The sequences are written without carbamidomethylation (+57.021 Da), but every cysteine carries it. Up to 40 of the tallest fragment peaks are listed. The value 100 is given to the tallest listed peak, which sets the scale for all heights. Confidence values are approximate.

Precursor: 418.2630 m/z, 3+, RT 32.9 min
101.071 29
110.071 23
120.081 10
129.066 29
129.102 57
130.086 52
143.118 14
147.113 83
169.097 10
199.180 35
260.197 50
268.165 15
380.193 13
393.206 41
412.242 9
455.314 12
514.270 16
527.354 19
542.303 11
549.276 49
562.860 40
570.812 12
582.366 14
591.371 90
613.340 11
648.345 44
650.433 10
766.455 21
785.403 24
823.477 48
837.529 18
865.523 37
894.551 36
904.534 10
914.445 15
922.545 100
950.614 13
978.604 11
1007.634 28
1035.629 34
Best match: AGSQIRIPAVIK
Probability: 99%
Could also be: none close
Elemental formula: C56H101N17O15
Bonds covered: 8 of 11
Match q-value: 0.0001
Taxon: Homo sapiens
Ions assigned:
101.071 29 a2
110.071 23 ?
120.081 10 ?
129.066 29 b2
129.102 57 y1-H2O
130.086 52 y1-NH3
143.118 14 ?
147.113 83 y1
169.097 10 internal-PA
199.180 35 ?
260.197 50 y2
268.165 15 internal-PAV
380.193 13 ?
393.206 41 ?
412.242 9 b8^2
455.314 12 y8^2
514.270 16 ?
527.354 19 y5
542.303 11 ?
549.276 49 ?
562.860 40 y10^2
570.812 12 ?
582.366 14 y11-H2O^2
591.371 90 y11^2
613.340 11 b6
648.345 44 ?
650.433 10 ?
766.455 21 ?
785.403 24 ?
823.477 48 b8
837.529 18 ?
865.523 37 ?
894.551 36 ?
904.534 10 ?
914.445 15 ?
922.545 100 ?
950.614 13 ?
978.604 11 ?
1007.634 28 ?
1035.629 34 ?

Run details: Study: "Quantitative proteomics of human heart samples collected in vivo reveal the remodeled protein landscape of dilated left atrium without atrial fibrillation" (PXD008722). Sample organism: Homo sapiens. Digestion: trypsin. Fragmentation by HCD; spectra measured on Q Exactive.